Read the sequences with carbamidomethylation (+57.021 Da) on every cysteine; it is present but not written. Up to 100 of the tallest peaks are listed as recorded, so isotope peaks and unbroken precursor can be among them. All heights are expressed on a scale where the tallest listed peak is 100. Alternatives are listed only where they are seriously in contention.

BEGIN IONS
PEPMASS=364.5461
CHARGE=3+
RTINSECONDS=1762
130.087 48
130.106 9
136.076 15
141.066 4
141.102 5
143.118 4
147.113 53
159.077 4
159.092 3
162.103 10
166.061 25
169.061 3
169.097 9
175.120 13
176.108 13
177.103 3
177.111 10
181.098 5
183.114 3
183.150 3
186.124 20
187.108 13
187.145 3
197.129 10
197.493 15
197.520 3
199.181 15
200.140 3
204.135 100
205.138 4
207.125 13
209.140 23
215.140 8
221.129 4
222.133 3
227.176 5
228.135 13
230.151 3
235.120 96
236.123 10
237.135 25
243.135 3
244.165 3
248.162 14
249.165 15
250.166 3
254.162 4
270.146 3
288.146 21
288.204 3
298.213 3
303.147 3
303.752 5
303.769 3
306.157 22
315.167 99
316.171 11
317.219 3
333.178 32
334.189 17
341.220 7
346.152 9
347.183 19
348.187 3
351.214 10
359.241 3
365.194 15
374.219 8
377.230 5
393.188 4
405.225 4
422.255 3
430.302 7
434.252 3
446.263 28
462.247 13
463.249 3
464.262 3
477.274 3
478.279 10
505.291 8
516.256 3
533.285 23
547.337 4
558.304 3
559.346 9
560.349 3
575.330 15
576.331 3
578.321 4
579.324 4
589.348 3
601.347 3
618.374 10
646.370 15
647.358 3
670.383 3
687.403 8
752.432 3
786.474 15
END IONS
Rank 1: APHVQLIEGK
How sure: firm
Alternative assignments: -
Precursor error: +2.7 ppm; Matched intensity: 73%; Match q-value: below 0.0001; From protein: Protein 4.1 (EPB41L2, A0A3Q2LMX0); Protein positions: 594-603; Order not fixed by the main ion series: A1-P2
Interpreted peaks: 204.135 y2; 315.167 y3-H2O; 235.120 internal PH; 147.113 y1; 130.087 y1-NH3; 333.178 y3; 446.263 y4; 237.135 internal HV; 209.140 internal HV-CO; 533.285 b5; 306.157 b3; 288.146 b3-H2O; 186.124 y2-H2O; 334.189 internal PHV; 199.181 internal LI-CO; 786.474 y7; 365.194 internal HVQ; 646.370 b6; 575.330 internal PHVQL; 187.108 y2-NH3; 207.125 internal PH-CO; 462.247 internal PHVQ; 228.135 internal VQ; 316.171 y3-H2O iso1; 478.279 internal HVQL; 236.123 internal PH iso1; 618.374 a6; 559.346 y5; 169.097 b2; 215.140 internal IE-CO; 687.403 y6; 505.291 a5; 341.220 internal VQL; 227.176 internal LI; 141.102 a2; 377.230 a4; 405.225 b4; 205.138 y2 iso1; 243.135 internal IE; 464.262 b9-H2O++; 200.140 internal VQ-CO; 560.349 y5 iso1; 516.256 b5-NH3; 576.331 internal PHVQL iso1; 463.249 internal PHVQ iso1; 670.383 y6-NH3

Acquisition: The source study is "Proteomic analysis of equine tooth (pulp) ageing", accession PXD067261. Sample source (organism): Equus caballus. Recorded for this sample: material: dental pulp of cheek tooth; extract: guanidine hydrochloride extract. The protease here was trypsin. Instrument: Q Exactive HF.